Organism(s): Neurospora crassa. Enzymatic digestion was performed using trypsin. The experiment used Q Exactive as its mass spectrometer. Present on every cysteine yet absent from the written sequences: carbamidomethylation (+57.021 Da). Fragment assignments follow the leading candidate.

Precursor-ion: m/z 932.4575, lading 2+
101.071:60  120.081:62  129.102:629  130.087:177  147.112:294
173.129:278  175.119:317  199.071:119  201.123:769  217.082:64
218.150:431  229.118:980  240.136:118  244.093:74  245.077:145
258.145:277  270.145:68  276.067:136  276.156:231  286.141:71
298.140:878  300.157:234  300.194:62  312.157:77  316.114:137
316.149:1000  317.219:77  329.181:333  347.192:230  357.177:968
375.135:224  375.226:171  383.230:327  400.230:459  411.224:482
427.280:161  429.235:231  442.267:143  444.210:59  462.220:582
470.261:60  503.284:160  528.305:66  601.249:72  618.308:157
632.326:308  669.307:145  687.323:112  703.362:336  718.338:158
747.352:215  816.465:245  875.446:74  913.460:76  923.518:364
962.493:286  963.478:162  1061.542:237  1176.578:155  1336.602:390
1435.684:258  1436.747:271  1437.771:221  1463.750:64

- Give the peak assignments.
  {"147.11": "y1", "276.16": "y2", "375.23": "y3", "503.28": "y4", "618.31": "y5", "747.35": "y6", "875.45": "y7", "962.49": "y8", "1061.54": "y9", "1176.58": "y10", "1336.60": "y11", "1435.68": "y12", "718.34": "y12++", "229.12": "b2", "316.15": "b3", "429.24": "b4", "528.31": "b5", "129.10": "y1-H2O", "130.09": "y1-NH3", "258.15": "y2-H2O", "298.14": "b3-H2O", "411.22": "b4-H2O", "201.12": "a2", "199.07": "int(ES-H2O)", "217.08": "int(ES)", "244.09": "int(DQ)", "245.08": "int(ED)", "276.07": "int(CD)", "300.19": "int(SIV)", "357.18": "int(QVE)", "375.14": "int(VCD)", "101.07": "imm. Q"}

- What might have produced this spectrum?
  {"VESIVCDVSKEDQVEK": "near certain, 99%"}